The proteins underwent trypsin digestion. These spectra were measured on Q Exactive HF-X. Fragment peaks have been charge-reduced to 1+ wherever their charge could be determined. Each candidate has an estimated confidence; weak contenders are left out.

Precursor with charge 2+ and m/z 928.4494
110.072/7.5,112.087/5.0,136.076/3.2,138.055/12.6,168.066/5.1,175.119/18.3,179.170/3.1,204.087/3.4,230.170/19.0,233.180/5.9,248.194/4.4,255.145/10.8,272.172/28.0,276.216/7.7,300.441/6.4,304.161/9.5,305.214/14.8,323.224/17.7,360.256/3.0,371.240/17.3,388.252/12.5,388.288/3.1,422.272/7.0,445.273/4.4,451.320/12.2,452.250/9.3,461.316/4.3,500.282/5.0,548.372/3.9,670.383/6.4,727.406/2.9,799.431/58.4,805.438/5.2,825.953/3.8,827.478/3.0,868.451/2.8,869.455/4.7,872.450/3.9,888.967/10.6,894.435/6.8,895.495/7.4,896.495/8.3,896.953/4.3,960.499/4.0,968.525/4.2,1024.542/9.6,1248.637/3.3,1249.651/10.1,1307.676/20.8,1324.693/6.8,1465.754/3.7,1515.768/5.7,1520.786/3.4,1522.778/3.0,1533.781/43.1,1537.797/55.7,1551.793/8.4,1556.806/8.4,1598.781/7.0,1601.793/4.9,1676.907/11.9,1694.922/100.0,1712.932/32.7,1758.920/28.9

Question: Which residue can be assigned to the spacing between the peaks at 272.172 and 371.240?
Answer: The spacing comes out at 99.068. That corresponds to valine (V), residue mass 99.068.

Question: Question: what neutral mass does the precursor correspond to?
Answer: 1854.884 Da = 2 × (m/z − 1.00728).

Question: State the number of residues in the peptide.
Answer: 14 amino acid residues.

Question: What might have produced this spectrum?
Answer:
  [TMTpro]-M[Oxidation]GPQGVS[Phospho]PTTEVPR: 99%

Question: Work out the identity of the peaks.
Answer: 112.087 [immonium R-17]; 175.119 [y1]; 255.145 [y2-17]; 272.172 [y2]; 305.214 [cleaved tag]; 371.240 [y3]; 445.273 [b2-64]; 452.250 [b1]; 500.282 [y4]; 670.383 [b4-64]; 727.406 [b5-64]; 799.431 [y7]; 868.451 [y8-98]; 1024.542 [y10-98]; 1249.651 [y12-98]

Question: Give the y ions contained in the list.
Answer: y1, y2, y3, y4 and y7.

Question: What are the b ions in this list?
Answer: b1.

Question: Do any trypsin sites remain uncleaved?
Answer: No.